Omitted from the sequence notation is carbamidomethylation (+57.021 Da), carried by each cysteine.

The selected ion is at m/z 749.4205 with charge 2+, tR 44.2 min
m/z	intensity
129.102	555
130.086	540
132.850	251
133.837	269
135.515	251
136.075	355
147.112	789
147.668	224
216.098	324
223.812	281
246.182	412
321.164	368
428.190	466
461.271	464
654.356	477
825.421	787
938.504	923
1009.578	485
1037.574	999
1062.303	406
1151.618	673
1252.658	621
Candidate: [+42.0106]-RNDLIGNLVNTVK
Estimated probability: 85%
Lower-ranked matches: n/a
Theoretical neutral mass: 1496.8311 Da
Mass error: -3.1 ppm
Share of listed intensity explained: 78%
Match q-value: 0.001
Protein match: LemA family protein (Fjoh_1891, A5FIP6)
Position in protein: 50-62
Species: Flavobacterium johnsoniae
Order not fixed by the main ion series: R1-D3, G6-N7
Assigned peaks: 147.112 y1+ | 246.182 y2+ | 461.271 y4+ | 428.190 b3+ | 654.356 b5+ | 825.421 b7+ | 938.504 b8+ | 1037.574 b9+ | 1151.618 b10+ | 1252.658 b11+ | 129.102 y1-H2O+ | 130.086 y1-NH3+ | 1009.578 a9+ | 216.098 internal NT

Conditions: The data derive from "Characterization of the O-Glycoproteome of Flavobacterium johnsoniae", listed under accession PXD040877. Taxon: Flavobacterium johnsoniae UW101. Conditions of this sample: strain: UW101; extract: SDS-PAGE gel bands, trypsin digest. The digest was prepared with trypsin. MS used: Orbitrap Fusion Lumos.